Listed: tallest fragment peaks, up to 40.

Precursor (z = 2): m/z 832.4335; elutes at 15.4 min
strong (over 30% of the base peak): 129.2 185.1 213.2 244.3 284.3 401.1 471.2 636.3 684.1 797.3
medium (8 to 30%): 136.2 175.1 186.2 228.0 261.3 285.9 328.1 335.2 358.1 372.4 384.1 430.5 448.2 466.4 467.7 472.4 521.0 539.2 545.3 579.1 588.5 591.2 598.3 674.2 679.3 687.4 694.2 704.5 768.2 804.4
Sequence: LVAAGGLDAVLYWC(+57.02)R
P(correct): 0.99
Competing matches: none found
Theoretical neutral mass: 1662.8552 Da
Error: -1.7 ppm
Bond coverage: 8 of 14
Residues the ladder does not order: L1-V2, A4-G6, L7-V10
Explained peaks: 175.1 [y1] | 335.2 [y2] | 521.0 [y3] | 684.1 [y4] | 797.3 [y5] | 598.3 [y9²⁺] | 213.2 [b2] | 284.3 [b3] | 679.3 [b8-H2O] | 185.1 [a2] | 136.2 [immonium Y]

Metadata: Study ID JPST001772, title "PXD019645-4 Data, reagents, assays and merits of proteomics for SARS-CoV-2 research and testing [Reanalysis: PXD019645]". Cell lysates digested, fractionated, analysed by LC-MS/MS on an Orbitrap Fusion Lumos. Protease: trypsin. Measurements were performed with Orbitrap Fusion Lumos as the instrument. Fragment m/z values are accurate only to about 0.5.